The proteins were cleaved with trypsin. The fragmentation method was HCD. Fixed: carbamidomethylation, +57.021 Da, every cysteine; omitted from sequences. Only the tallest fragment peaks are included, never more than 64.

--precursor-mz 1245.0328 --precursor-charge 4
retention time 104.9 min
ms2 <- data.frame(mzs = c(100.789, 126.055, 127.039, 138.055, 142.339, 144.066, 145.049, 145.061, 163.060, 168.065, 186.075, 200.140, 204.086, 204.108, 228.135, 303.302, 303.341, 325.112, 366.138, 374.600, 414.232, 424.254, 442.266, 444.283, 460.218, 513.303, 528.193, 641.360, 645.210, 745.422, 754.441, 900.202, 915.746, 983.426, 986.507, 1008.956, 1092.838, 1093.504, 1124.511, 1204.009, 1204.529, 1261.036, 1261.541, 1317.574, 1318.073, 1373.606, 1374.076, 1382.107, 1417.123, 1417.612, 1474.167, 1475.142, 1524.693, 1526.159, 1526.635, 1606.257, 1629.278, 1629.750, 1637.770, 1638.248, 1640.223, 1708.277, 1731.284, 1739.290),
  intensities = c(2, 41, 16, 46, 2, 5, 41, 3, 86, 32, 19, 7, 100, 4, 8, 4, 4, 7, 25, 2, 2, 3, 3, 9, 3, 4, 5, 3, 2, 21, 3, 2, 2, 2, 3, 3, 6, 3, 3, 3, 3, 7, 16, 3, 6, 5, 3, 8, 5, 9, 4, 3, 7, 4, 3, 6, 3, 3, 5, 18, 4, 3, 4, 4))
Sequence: N(+1702.58)ITLAQIDCTENQDLCM(+15.99)EHNIPGFPSLK
How sure: 0.90
Chemical formula: C202H326N40O98S3
Matched intensity: 50%
What each peak is: 204.086 -> HexNAc | 138.055 -> HexNAc fragment | 168.065 -> HexNAc-2H2O | 366.138 -> HexHexNAc | 745.422 -> y7 | 186.075 -> HexNAc-H2O | 1261.541 -> y21^2 M+1 | 444.283 -> y4 | 228.135 -> b2 | 1261.036 -> y21^2 | 200.140 -> a2 | 1318.073 -> y22^2 M+1 | 528.193 -> Hex2HexNAc | 144.066 -> HexNAc fragment | 1637.770 -> Y0^2 | 1417.123 -> y24^2 | 513.303 -> b5 | 1739.290 -> Y1^2 | 442.266 -> b4 | 754.441 -> b7 | 1317.574 -> y22^2 | 424.254 -> b4-H2O | 641.360 -> b6 | 414.232 -> int TLAQ